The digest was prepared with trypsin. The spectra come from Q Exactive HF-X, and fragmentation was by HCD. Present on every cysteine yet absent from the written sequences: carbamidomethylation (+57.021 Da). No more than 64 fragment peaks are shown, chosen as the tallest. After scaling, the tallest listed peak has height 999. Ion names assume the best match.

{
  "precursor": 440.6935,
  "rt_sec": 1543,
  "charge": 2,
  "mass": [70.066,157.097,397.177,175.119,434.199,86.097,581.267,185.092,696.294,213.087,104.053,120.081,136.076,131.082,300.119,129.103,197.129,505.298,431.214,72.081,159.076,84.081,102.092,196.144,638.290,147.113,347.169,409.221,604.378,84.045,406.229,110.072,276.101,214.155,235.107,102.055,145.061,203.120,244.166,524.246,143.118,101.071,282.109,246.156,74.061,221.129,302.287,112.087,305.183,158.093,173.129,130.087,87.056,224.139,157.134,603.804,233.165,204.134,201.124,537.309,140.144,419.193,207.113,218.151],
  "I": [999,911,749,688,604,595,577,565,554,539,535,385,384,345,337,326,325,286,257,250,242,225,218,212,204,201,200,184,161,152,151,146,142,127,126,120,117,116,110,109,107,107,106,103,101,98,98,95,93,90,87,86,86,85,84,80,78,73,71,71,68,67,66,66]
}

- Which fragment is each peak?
  y_1 at 175.119; y_3 at 347.169; y_4 at 434.199; y_5 at 581.267; y_6 at 696.294; y_7^2+ at 397.177; b_2 at 185.092; b_3 at 300.119; y_1-NH3 at 158.093; b_3-H2O at 282.109; a_2 at 157.097; internal SG at 145.061; internal FS-CO at 207.113; internal PD at 213.087; internal FS at 235.107; imm(P) at 70.066; imm(R-NH3) at 112.087; imm(F) at 120.081

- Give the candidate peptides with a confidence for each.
  SPDFSGDR - secure

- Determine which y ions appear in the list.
  y1, y3, y4, y5, y6 and y7.

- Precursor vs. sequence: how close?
  Using the theoretical m/z of 440.6934, one obtains an error of +0.2 ppm.